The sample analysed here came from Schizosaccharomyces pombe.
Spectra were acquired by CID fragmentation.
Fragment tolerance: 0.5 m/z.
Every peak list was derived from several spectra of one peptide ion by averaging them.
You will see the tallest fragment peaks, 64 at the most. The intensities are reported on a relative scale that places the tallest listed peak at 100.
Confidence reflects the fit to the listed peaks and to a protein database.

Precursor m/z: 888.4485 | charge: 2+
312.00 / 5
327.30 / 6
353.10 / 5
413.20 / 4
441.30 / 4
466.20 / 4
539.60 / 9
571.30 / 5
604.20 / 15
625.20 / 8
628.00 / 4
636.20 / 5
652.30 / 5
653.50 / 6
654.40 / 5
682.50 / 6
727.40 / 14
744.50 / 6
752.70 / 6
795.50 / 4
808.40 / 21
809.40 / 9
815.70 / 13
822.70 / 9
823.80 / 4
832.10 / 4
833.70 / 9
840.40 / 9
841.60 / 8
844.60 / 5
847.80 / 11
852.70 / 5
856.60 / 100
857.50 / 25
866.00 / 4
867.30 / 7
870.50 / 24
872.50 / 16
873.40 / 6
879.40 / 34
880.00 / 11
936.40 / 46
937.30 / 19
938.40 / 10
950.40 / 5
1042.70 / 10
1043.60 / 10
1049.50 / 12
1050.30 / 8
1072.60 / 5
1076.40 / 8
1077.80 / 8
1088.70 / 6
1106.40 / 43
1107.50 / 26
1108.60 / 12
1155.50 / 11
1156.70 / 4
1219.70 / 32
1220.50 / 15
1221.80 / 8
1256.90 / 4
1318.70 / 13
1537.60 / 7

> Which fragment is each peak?
327.30 → b3-H2O
441.30 → y3
604.20 → y4
652.30 → b6-H2O
727.40 → b7
795.50 → y15 2+
808.40 → y6
809.40 → y6 iso1
840.40 → b8
936.40 → y8
937.30 → y8 iso1
1049.50 → y9
1050.30 → y9 iso1
1106.40 → y10
1107.50 → y10 iso1
1219.70 → y11
1220.50 → y11 iso1
1318.70 → y12

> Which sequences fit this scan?
WSALVLGLGAGM(+15.99)YEHR
Estimated confidence: confident, 99%

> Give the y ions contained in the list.
y3, y4, y6, y8, y9, y10, y11, y12 and y15.